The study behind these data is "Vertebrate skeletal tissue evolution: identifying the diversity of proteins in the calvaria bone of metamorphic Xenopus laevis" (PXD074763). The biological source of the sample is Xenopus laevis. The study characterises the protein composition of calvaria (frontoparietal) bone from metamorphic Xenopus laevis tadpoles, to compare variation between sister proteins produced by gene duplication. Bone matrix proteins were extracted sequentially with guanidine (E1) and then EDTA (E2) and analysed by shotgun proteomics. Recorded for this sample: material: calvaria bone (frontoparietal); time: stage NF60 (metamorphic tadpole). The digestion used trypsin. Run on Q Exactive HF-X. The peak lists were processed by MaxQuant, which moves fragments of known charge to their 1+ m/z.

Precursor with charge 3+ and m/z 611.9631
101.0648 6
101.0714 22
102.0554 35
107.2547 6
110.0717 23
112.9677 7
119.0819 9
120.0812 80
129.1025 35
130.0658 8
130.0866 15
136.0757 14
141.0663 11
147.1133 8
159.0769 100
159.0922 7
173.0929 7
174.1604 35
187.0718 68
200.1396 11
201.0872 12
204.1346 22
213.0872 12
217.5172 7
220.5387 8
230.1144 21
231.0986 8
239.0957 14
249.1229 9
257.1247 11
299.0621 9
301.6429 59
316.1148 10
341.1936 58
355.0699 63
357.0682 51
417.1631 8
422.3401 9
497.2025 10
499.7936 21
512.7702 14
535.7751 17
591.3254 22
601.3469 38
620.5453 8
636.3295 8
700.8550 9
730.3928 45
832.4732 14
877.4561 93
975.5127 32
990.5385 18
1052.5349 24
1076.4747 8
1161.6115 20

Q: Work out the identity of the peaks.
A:
- Imm-Q, 101.0714
- Imm-E, 102.0554
- Imm-H, 110.0717
- Imm-F, 120.0812
- y1-H2O, 129.1025
- y1-NH3, 130.0866
- y1, 147.1133
- a2, 159.0769
- internal AE-CO, 173.0929
- b2, 187.0718
- internal AE, 201.0872
- y2, 204.1346
- internal ET-H2O, 213.0872
- internal TQ, 230.1144
- internal ET, 231.0986
- internal QQ, 257.1247
- b3, 316.1148
- y3, 341.1936
- b4, 417.1631
- y5, 601.3469
- y11-H2O++, 636.3295
- y12-NH3++, 700.8550
- y6, 730.3928
- y7, 877.4561
- y8, 990.5385
- y10, 1161.6115

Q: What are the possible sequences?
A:
#1 N(deam)AETQQGNIFELFHGK (confident)

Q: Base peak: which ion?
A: At m/z 159.0769: a2, corresponding to the first 2 residues (NA), charge 1+, minus CO.